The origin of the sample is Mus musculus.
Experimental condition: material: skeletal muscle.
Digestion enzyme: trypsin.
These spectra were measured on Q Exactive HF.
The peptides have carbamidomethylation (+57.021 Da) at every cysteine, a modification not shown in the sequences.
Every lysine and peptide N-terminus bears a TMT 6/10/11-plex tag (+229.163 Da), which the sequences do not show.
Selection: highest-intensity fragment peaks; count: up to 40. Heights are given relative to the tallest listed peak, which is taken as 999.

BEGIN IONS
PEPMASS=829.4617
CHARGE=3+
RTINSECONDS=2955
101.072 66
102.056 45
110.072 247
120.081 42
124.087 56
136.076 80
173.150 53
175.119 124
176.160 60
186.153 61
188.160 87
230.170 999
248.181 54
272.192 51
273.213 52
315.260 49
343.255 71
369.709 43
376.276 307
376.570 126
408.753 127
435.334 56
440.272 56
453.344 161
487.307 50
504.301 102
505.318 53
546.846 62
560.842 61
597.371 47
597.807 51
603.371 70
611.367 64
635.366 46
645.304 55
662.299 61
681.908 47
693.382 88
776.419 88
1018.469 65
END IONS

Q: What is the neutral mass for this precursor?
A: 2485.363 Da, i.e. (m/z − 1.00728) × 3.

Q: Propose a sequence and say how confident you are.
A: YKEQLTPSQLM(ox)GMEK [98%]

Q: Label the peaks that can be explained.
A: imm(Q) = 101.072, imm(E) = 102.056, imm(Y) = 136.076, intact tag = 230.170, y1 = 376.276, b3++ = 440.272, y2-H2O = 487.307, b4++ = 504.301, y2 = 505.318, b5++ = 560.842, b6++ = 611.367, y4 = 693.382, y5-CH4SO = 776.419